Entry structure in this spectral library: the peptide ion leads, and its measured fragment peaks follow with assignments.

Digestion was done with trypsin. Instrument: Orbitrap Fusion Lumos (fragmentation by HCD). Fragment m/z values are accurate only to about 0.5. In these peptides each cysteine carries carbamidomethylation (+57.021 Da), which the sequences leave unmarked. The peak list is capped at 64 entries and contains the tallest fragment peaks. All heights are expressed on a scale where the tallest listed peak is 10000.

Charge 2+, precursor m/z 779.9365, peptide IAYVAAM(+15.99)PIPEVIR
156.98; 289
175.05; 383 (y1+)
185.17; 756 (b2+)
235.09; 784
263.21; 459
303.23; 587
326.32; 296
327.18; 281
334.13; 1097
348.22; 2078 (b3+)
349.29; 513
374.14; 297
377.23; 273
387.27; 464 (y3+)
389.19; 283
402.27; 261
405.19; 765
419.33; 822 (a4+)
426.27; 381
447.31; 528 (b4+)
448.41; 260
460.33; 298
473.27; 307
474.28; 410
476.26; 837
477.14; 257
485.62; 423
490.35; 392 (a5+)
518.28; 424 (b5+)
519.31; 247
589.37; 612 (b6+)
596.39; 496 (y5-NH3+)
610.30; 519
613.42; 2012 (y5+)
614.38; 519 (y5+ iso1)
637.30; 341
655.97; 551
665.43; 323
672.49; 277
691.85; 272
717.32; 270
726.48; 308 (y6+)
736.37; 304 (b7+)
748.20; 1790
823.54; 10000 (y7+)
824.52; 3538 (y7+ iso1)
906.62; 996
907.59; 352
970.57; 1864 (y8+)
971.58; 837 (y8+ iso1)
977.62; 2737
978.73; 986
1041.62; 2690 (y9+)
1042.62; 1042 (y9+ iso1)
1048.65; 3555
1049.70; 1696
1112.67; 3088 (y10+)
1113.55; 1091 (y10+ iso1)
1147.70; 813
1148.79; 426
1211.68; 450 (y11+)
1212.69; 309 (y11+ iso1)
1374.78; 284 (y12+)
1375.69; 249 (y12+ iso1)
Assignment confidence: firm, 99%

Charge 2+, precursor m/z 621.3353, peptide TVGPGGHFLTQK
155.00; 274
173.14; 3795 (a2+)
174.18; 257
187.19; 366
201.17; 970 (b2+)
240.16; 269 (b3-H2O+)
257.20; 263 (y2-H2O+)
258.14; 795
347.24; 318
376.28; 832 (y3+)
406.24; 429
444.37; 435 (y8++)
483.87; 387
489.40; 347 (y4+)
493.00; 3696 (y9++)
503.88; 502
512.53; 1209 (y10-H2O++)
519.30; 289
521.48; 10000 (y10++)
522.42; 433
553.31; 498
570.99; 867 (y11++)
578.33; 745 (a7+)
582.05; 310
603.46; 452
604.34; 489
609.33; 260
612.60; 910 (parent-H2O++)
613.45; 231
632.36; 344
636.44; 810 (y5+)
637.40; 273 (y5+ iso1)
666.36; 849
667.38; 332
699.37; 230
700.41; 252
731.42; 290
749.45; 282
753.46; 241 (b8+)
767.45; 524
768.43; 276
773.56; 471 (y6+)
830.51; 511 (y7+)
831.49; 257 (y7+ iso1)
838.52; 264 (a9+)
866.50; 292 (b9+)
877.49; 289
878.48; 239
887.56; 1116 (y8+)
888.56; 457 (y8+ iso1)
894.54; 583
895.46; 1122
896.47; 526
913.56; 257
928.52; 322
949.57; 229 (b10-H2O+)
967.53; 258
984.56; 1163 (y9+)
985.54; 790 (y9+ iso1)
1023.60; 413 (y10-H2O+)
1024.57; 332
1041.60; 4765 (y10+)
1042.59; 2444 (y10+ iso1)
1112.64; 281
Assignment confidence: firm, 99%

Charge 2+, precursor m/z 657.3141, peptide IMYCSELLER
169.09; 2822
170.09; 178
172.08; 121
175.15; 651 (y1+)
181.14; 551
217.14; 4028 (a2+)
218.13; 309
222.11; 118
228.15; 179
233.05; 122
245.06; 1741 (b2+)
246.05; 269
248.12; 116
267.09; 792
279.05; 187
286.15; 273 (y2-H2O+)
287.18; 166
295.18; 192
296.12; 236
304.18; 411 (y2+)
307.11; 181
324.10; 474
330.25; 156
364.48; 118
377.14; 185
408.22; 328 (b3+)
412.27; 118
417.25; 836 (y3+)
440.56; 259
444.83; 184
453.91; 360 (y7++)
455.16; 210
490.31; 197
522.25; 137
530.40; 1086 (y4+)
531.38; 190 (y4+ iso1)
535.37; 557 (y8++)
540.21; 176
603.16; 145
653.29; 157
659.44; 1015 (y5+)
660.40; 226 (y5+ iso1)
662.39; 145
728.37; 205 (y6-H2O+)
746.46; 4551 (y6+)
747.48; 1442 (y6+ iso1)
775.49; 127
846.53; 126
879.49; 250 (b7-H2O+)
880.58; 527
881.66; 124
888.48; 262 (y7-H2O+)
889.50; 320 (y7-NH3+)
906.50; 5396 (y7+)
907.49; 2269 (y7+ iso1)
1051.53; 221 (y8-H2O+)
1052.49; 281 (y8-NH3+)
1053.36; 117 (y8-NH3+ iso1)
1069.55; 10000 (y8+)
1070.53; 5161 (y8+ iso1)
1071.42; 286
1200.61; 1896 (y9+)
1201.60; 1209 (y9+ iso1)
1203.60; 122
Assignment confidence: firm, 99%

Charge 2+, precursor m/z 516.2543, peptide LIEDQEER
157.09; 215 (y1-H2O+)
175.14; 520 (y1+)
185.20; 323
199.20; 4126 (a2+)
200.22; 500
213.16; 155
215.08; 205
227.17; 1038 (b2+)
228.11; 132
229.07; 136
231.17; 181
243.23; 221
298.11; 139
304.20; 524 (y2+)
312.22; 134
355.13; 260
356.12; 135
358.36; 133
373.28; 152
374.24; 144
385.35; 292
386.13; 197
394.24; 158
403.18; 178
416.27; 183
423.95; 238
429.06; 156
431.26; 176
433.29; 354 (y3+)
441.89; 178
459.67; 169
472.22; 151
474.27; 144
476.51; 131
484.36; 213
489.36; 138
498.37; 367
499.26; 198
506.97; 339
507.91; 238
544.30; 251 (y4-NH3+)
561.30; 1215 (y4+)
562.29; 477 (y4+ iso1)
603.35; 302
674.43; 167
676.34; 1836 (y5+)
677.32; 605 (y5+ iso1)
702.44; 471
703.38; 142
747.46; 478
748.33; 181
787.37; 988 (y6-H2O+)
788.36; 630
789.33; 237
801.49; 669
802.48; 443
803.50; 137
805.36; 10000 (y6+)
806.37; 4031 (y6+ iso1)
807.25; 310
846.54; 310
900.47; 175
918.49; 1495 (y7+)
919.43; 652 (y7+ iso1)
Assignment confidence: firm, 99%

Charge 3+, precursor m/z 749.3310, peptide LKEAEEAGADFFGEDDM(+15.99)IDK
187.17; 1062
215.14; 853
225.10; 1385
235.10; 946
244.17; 1020 (y2-H2O+)
262.14; 1699 (y2+)
263.03; 854
435.33; 914
458.26; 1090
472.27; 896
489.31; 979
490.33; 1378
500.28; 831
501.37; 863
507.52; 1712
511.32; 863
558.48; 907
567.34; 888
571.29; 1224 (b5+)
573.31; 1586
585.29; 854
618.44; 967
619.42; 888
637.42; 1382 (y5+)
673.37; 851
685.40; 1208
688.26; 1882
700.33; 863 (b6+)
711.19; 943
719.50; 1917
731.51; 1586
732.42; 1157
740.63; 1747
752.31; 1848 (y6+)
753.37; 944
771.42; 1173 (b7+)
790.53; 1547
828.44; 1014 (b8+)
873.54; 1059
874.43; 5524
875.43; 2842
881.41; 2209 (y7+)
882.44; 824
899.53; 1170 (b9+)
901.38; 918
920.41; 935 (y8-H2O+)
938.48; 10000 (y8+ or y17++)
939.44; 3585
940.43; 1497
977.45; 932
978.52; 985
996.63; 849
1003.51; 1142
1014.52; 5170 (b10+)
1015.50; 2834 (b10+ iso1)
1021.50; 1964
1022.42; 1171
1027.52; 1081
1085.49; 2969 (y9+)
1086.49; 1582 (y9+ iso1)
1140.63; 1012
1161.60; 1776 (b11+)
1162.51; 1181 (b11+ iso1)
1272.67; 1995
Assignment confidence: firm, 99%